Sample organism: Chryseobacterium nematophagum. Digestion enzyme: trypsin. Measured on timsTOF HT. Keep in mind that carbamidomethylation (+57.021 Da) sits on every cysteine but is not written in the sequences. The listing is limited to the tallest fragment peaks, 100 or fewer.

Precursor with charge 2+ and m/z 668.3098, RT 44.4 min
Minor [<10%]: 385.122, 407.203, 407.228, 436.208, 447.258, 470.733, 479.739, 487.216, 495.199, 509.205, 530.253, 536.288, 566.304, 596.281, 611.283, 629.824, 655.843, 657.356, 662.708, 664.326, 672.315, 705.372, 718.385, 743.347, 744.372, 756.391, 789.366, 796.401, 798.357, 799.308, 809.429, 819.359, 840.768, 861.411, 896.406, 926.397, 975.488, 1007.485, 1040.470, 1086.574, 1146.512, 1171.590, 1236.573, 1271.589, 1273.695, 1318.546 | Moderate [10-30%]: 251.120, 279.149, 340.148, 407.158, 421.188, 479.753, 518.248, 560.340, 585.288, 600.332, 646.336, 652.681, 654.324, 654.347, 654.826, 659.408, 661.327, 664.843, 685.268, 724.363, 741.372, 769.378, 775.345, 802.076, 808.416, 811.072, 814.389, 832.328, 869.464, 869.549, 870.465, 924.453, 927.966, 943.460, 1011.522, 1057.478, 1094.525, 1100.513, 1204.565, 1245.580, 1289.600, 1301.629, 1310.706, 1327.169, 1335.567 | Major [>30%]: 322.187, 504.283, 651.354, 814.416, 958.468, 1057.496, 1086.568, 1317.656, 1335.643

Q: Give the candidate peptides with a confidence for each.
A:
1. MFNEYFPPYK (very high, 99%)

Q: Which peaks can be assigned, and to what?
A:
* 504.283 = y4
* 1057.496 = y8
* 651.354 = y5
* 814.416 = y6
* 943.460 = y7
* 407.158 = NEY internal
* 685.268 = b5
* 251.120 = a2
* 1204.565 = y9
* 832.328 = b6
* 407.228 = y3
* 1040.470 = y8-NH3

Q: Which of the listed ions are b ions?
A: b5 and b6.